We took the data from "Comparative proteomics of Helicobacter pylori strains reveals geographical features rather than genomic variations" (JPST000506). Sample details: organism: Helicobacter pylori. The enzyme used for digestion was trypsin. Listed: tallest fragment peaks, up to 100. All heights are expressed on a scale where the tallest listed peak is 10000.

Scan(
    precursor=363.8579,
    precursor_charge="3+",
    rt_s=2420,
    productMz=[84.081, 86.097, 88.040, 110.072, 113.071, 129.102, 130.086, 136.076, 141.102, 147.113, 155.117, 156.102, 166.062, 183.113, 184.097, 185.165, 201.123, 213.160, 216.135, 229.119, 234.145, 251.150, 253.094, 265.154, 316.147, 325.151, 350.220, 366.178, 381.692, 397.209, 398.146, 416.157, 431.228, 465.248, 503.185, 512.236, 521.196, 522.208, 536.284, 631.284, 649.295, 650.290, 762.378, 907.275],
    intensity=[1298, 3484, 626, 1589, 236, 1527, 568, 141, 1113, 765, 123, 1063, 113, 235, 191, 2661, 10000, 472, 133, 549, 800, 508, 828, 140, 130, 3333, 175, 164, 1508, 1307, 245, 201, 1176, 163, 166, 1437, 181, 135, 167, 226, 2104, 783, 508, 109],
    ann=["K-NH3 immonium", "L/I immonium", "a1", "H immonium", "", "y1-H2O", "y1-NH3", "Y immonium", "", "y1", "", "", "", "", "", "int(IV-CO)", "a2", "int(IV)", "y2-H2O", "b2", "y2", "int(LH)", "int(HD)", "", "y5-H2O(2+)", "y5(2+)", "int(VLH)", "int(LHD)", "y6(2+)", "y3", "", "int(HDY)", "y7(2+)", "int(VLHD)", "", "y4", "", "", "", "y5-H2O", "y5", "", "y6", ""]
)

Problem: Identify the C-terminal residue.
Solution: Lysine, symbol K.

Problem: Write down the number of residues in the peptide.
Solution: Residue count: 9.

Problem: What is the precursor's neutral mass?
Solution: That works out to 1088.552 Da: (m/z − 1.00728) × 3.

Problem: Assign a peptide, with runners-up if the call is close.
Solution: DIVLHDYSK, secure, 99%

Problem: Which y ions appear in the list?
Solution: y1, y2, y3, y4, y5, y6 and y7.

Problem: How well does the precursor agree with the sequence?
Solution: Compared with the calculated m/z (363.8574), the error amounts to +1.5 ppm.

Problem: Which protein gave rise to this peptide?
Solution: D-3-phosphoglycerate dehydrogenase (C2R92_00755, A0A1V3B6D7, Helicobacter pylori), residues 23 to 31 (shared; other genes: 26).

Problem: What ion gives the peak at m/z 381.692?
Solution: m/z 381.692 is due to y6(2+), that is, the last 6 residues (LHDYSK), charge 2+.